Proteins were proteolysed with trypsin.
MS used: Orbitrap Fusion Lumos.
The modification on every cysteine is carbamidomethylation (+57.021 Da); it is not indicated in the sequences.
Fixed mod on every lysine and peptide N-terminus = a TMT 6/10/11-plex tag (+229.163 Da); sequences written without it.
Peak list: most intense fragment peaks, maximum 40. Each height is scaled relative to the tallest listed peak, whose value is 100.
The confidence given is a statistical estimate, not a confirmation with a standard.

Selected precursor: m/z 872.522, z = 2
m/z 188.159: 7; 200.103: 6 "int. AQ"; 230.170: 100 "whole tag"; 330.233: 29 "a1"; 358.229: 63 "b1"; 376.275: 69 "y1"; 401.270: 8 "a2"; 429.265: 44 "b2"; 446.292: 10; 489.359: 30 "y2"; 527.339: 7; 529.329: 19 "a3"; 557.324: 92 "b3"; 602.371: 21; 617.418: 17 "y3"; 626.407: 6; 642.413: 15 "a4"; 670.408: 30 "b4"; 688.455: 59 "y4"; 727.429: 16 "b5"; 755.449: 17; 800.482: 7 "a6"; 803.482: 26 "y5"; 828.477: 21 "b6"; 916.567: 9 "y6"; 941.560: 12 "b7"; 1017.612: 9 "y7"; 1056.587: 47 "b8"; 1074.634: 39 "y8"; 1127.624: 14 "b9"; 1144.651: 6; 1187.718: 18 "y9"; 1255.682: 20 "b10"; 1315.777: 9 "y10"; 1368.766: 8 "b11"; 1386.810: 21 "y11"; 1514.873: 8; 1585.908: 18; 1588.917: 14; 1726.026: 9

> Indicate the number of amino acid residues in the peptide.
Number of residues: 12.

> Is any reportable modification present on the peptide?
No modification to report.

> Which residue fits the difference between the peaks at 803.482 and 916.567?
The spacing of 113.085 matches leucine or isoleucine (L/I), whose residue mass is 113.084.

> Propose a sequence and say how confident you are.
QAQIGTIDAQIK
P(correct): 99%

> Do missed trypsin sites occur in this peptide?
None.

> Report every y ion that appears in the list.
y1, y2, y3, y4, y5, y6, y7, y8, y9, y10 and y11.

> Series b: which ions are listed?
b1, b2, b3, b4, b5, b6, b7, b8, b9, b10 and b11.

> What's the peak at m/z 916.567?
What appears at m/z 916.567 is y6, namely the last 6 residues (IDAQIK), charge 1+.